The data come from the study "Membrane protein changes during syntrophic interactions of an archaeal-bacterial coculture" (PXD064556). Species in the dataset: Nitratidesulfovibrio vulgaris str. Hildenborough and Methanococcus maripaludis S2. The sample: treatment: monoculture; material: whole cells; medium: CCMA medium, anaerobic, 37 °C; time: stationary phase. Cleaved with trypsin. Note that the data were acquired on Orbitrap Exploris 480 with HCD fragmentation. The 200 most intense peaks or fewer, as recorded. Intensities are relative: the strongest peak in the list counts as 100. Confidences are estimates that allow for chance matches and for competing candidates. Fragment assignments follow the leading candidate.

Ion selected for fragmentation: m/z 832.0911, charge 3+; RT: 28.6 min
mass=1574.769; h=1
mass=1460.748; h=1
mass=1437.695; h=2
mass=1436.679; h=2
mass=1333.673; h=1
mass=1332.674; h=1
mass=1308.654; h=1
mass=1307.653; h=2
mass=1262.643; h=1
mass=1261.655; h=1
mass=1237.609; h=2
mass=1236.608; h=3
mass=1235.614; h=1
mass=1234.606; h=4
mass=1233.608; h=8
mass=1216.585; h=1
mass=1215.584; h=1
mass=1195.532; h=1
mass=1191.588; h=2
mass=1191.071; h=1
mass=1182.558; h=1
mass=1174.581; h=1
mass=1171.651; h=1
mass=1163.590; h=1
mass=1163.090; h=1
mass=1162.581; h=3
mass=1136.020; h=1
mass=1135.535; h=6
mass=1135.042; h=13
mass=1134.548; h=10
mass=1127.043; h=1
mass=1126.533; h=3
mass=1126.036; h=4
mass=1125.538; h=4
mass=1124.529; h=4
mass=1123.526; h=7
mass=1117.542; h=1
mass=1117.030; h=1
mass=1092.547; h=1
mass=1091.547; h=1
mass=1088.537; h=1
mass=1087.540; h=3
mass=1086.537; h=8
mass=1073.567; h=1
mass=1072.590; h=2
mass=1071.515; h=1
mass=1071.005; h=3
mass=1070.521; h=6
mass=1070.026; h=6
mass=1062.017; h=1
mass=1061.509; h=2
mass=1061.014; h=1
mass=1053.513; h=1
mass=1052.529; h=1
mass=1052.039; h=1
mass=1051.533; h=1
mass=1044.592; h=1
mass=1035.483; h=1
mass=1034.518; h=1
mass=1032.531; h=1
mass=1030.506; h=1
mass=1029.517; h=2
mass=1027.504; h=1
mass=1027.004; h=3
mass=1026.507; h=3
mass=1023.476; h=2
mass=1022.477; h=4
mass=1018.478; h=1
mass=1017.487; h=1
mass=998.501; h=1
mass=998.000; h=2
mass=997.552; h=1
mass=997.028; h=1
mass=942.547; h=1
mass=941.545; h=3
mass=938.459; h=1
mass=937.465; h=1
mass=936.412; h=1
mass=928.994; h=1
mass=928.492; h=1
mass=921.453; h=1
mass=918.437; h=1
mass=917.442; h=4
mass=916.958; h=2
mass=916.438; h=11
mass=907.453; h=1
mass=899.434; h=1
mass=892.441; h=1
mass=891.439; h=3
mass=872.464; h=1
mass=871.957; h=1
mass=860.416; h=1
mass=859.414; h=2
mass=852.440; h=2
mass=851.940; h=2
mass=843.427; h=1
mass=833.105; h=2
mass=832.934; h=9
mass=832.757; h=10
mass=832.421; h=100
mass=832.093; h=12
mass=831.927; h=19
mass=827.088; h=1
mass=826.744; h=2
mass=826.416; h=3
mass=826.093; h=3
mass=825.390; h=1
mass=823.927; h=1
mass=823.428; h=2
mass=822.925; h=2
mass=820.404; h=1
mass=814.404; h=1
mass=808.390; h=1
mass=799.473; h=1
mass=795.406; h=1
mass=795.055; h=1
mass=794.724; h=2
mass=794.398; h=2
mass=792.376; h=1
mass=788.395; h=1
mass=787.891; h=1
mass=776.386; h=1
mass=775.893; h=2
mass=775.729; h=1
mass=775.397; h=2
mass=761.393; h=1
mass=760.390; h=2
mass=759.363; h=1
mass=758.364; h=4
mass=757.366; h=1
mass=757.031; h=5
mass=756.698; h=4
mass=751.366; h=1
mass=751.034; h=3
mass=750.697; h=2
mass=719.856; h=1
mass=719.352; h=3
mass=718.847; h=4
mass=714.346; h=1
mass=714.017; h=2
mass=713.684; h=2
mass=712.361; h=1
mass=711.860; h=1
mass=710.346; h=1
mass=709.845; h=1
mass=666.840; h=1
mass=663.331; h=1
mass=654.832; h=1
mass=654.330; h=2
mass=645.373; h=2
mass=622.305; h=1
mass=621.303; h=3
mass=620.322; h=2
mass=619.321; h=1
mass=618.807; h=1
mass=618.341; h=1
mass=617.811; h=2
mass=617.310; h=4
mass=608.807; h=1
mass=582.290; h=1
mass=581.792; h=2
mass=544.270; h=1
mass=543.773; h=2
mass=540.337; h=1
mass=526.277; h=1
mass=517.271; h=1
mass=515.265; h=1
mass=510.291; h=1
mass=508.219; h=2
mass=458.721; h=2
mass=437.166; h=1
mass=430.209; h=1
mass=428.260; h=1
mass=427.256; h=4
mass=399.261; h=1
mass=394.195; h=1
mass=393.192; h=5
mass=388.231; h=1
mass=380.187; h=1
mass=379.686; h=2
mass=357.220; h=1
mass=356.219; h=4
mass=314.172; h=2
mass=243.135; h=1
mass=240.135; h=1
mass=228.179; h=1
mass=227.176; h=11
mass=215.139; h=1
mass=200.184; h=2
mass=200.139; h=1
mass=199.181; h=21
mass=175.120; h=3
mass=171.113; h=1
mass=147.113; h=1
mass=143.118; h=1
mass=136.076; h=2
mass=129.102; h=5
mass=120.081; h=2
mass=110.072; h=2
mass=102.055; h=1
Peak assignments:
175.120,y1 +R
393.192,y3 +SM
508.219,y4 +D
621.303,y5 +L
758.364,y6 +H
379.686,y6^2+
859.414,y7 +T
430.209,y7^2+
916.438,y8 +G
458.721,y8^2+
1029.517,y9 +L
515.265,y9^2+
1086.537,y10 +G
543.773,y10^2+
1233.608,y11 +F
617.310,y11^2+
1332.674,y12 +V
666.840,y12^2+
1460.748,y13 +Q
1574.769,y14 +N
787.891,y14^2+
851.940,y15^2+ +K
998.000,y17^2+ +YE
1026.507,y18^2+ +G
1070.026,y19^2+ +S
713.684,y19^3+
1134.548,y20^2+ +E
756.698,y20^3+
1191.071,y21^2+ +I
794.398,y21^3+
227.176,b2 +LI
356.219,b3 +E
663.331,b6 +SGY
792.376,b7 +E
1034.518,b9 +KN
1162.581,b10 +Q
581.792,b10^2+
1261.655,b11 +V
1051.533,b19^2+
1215.584,y11-H2O
843.427,y15-NH3^2+
907.453,y16-H2O^2+
1061.014,y19-H2O^2+
1061.509,y19-NH3^2+
1125.538,y20-H2O^2+
1182.558,y21-NH3^2+
1017.487,b9-NH3
199.181,a2
826.093,prec-H2O^3+
826.416,prec-NH3^3+
832.093,prec^3+
143.118,internal-GL-CO
171.113,internal-GL
215.139,internal-IE-CO
243.135,internal-IE
437.166,internal-ESGY
102.055,imm E
110.072,imm H
120.081,imm F
136.076,imm Y
200.184,a2 iso1
228.179,b2 iso1
357.220,b3 iso1
380.187,y6^2+ iso1
394.195,y3 iso1
544.270,y10^2+ iso1
582.290,b10^2+ iso1
617.811,y11^2+ iso1
622.305,y5 iso1
714.017,y19^3+ iso1
714.346,y19^3+ iso2
757.031,y20^3+ iso1
757.366,y20^3+ iso2
759.363,y6 iso1
788.395,y14^2+ iso1
826.744,prec-NH3^3+ iso1
852.440,y15^2+ iso1
860.416,y7 iso1
917.442,y8 iso1
918.437,y8 iso2
998.501,y17^2+ iso1
1027.004,y18^2+ iso1
1027.504,y18^2+ iso2
1052.039,b19^2+ iso1
1062.017,y19-NH3^2+ iso1
1070.521,y19^2+ iso1
1087.540,y10 iso1
1088.537,y10 iso2
1126.036,y20-H2O^2+ iso1
1126.533,y20-H2O^2+ iso2
1127.043,y20-H2O^2+ iso3
1135.042,y20^2+ iso1
1135.535,y20^2+ iso2
1163.590,b10 iso1
1216.585,y11-H2O iso1
1234.606,y11 iso1
1235.614,y11 iso2
1333.673,y12 iso1
Proposed sequence: LIESGYEKNQVFGLGTHLDSMR (confidence 99%)
Theoretical neutral mass: 2493.2322 Da
Bonds covered: 20 of 21
Organism: Methanococcus maripaludis